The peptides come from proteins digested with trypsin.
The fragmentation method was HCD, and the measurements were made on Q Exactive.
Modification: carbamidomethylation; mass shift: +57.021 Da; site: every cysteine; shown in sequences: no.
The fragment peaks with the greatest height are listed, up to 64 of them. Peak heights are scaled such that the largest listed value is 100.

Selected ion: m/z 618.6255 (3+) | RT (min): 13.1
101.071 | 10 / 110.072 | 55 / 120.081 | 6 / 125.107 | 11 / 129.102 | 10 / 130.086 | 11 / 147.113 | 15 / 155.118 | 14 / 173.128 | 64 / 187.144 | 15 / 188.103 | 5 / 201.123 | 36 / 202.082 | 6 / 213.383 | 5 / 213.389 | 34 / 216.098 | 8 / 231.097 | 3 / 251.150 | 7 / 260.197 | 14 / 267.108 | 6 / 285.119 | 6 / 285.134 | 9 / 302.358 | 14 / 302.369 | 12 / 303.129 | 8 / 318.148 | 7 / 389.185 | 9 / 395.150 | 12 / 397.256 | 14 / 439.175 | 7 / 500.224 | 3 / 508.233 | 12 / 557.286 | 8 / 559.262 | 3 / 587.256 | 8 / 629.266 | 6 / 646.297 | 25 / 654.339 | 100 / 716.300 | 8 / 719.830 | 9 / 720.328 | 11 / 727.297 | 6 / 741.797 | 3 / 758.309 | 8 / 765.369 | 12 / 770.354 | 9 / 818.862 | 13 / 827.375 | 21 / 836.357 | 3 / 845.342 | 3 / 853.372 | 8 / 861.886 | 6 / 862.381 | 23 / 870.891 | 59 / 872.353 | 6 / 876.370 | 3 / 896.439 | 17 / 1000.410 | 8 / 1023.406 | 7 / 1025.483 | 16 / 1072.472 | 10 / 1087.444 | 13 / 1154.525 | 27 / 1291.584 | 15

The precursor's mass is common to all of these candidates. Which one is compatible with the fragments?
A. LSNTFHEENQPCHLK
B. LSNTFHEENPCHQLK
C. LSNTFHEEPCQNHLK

A
Matched b and y ions by option: 16 for A, 13 for B and 13 for C.

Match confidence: high, 99%
Labelled peaks:
101.071: immonium Q
110.072: immonium H
120.081: immonium F
129.102: y1-H2O+
130.086: y1-NH3+
147.113: y1+
173.128: a2+
188.103: int. NT-CO
201.123: b2+
202.082: int. SN
216.098: int. NT
251.150: int. HL
260.197: y2+
267.108: int. HE
285.119: int. SNT-H2O
285.134: int. FH
303.129: int. SNT
395.150: int. PCH
397.256: y3+
500.224: int. NTFH
508.233: int. PCHL
557.286: y4+
646.297: y10++
654.339: y5+
719.830: y11++
720.328: y11++ 13C
765.369: y6-NH3+
770.354: y12++
818.862: y13-NH3++
827.375: y13++
861.886: y14-H2O++
862.381: y14-NH3++
870.891: y14++
896.439: y7+
1025.483: y8+
1072.472: b9+
1154.525: y9+
1291.584: y10+